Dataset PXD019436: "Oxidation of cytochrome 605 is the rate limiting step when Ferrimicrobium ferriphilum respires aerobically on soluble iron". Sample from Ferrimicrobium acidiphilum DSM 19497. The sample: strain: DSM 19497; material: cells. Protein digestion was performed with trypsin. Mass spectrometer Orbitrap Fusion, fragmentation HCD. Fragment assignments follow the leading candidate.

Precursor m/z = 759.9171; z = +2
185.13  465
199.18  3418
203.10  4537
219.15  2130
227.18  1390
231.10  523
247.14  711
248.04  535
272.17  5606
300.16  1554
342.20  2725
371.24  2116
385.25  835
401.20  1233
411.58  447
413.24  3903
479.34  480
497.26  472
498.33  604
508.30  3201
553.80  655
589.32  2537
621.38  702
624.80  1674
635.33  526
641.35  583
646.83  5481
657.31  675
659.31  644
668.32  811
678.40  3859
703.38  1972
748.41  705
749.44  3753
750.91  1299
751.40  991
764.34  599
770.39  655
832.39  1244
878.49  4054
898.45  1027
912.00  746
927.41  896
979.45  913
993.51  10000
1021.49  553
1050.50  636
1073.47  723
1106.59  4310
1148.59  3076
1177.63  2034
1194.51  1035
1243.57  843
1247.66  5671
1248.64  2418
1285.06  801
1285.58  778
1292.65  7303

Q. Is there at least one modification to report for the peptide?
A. The answer is no.

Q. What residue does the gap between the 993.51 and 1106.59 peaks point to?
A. Spacing 113.08 -> leucine or isoleucine (L/I), residue mass 113.08.

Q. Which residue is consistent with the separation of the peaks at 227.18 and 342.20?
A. The interval measures 115.02 and matches aspartate (D), residue mass 115.03.

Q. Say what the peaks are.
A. 272.17: y2+; 371.24: y3+; 508.30: y4+; 621.38: y5+; 678.40: y6+; 749.44: y7+; 878.49: y8+; 993.51: y9+; 497.26: y9++; 1106.59: y10+; 553.80: y10++; 1177.63: y11+; 589.32: y11++; 1292.65: y12+; 646.83: y12++; 703.38: y13++; 227.18: b2+; 342.20: b3+; 413.24: b4+; 641.35: b6+; 770.39: b7+; 898.45: b9+; 1148.59: b11+; 1247.66: b12+; 199.18: a2+; 385.25: a4+; 750.91: precursor-H2O++; 751.40: precursor-NH3++; 185.13: AL internal; 300.16: IDA internal

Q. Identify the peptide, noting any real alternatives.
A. LIDALDEAGIHVPR [99%]

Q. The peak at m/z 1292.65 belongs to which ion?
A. m/z: 1292.65 | Ion: y12+ | Description: the last 12 residues (DALDEAGIHVPR), charge 1+

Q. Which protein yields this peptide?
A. NADH-quinone oxidoreductase (nqo3, A0A0D8FYQ4), residues 23 to 36.

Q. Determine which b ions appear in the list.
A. b2, b3, b4, b6, b7, b9, b11 and b12.